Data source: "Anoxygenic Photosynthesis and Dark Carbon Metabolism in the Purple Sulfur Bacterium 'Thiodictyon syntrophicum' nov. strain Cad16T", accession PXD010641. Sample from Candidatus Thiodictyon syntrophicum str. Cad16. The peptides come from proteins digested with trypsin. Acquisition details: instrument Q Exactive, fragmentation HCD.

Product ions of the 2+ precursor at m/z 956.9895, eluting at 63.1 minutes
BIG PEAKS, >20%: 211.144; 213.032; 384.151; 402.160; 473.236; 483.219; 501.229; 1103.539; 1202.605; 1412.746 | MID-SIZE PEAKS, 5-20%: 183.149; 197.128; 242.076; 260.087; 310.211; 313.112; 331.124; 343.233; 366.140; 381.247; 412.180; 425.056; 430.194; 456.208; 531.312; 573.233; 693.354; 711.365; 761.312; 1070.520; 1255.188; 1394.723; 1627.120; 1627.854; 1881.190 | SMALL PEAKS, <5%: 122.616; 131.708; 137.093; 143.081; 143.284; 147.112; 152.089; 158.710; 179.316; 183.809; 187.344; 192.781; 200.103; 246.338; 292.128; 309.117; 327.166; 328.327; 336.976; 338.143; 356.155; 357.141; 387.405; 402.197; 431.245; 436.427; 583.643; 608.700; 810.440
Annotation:
147.11  y1 +K
343.23  y3 +PV
531.31  y5 +ST
1103.54  y11
1202.61  y12 +V
1412.75  y14 +PI
143.08  b2 +AA
200.10  b3 +G
402.16  b5 +SD
501.23  b6 +V
711.37  b8 +PI
810.44  b9 +V
1394.72  y14-H2O
384.15  b5-H2O
483.22  b6-H2O
693.35  b8-H2O
473.24  a6
183.15  int(PI-CO)
197.13  int(VP)
211.14  int(PI)
242.08  int(GSD-H2O)
260.09  int(GSD)
310.21  int(VPI)
327.17  int(PGAT)
331.12  int(AGSD)
573.23  int(PGATMD)
Leading candidate: AAGSDVPIVPGATMDSTPVK [highly likely, 90%]
Calculated mass: 1911.9612 Da
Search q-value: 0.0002
Species: Candidatus Thiodictyon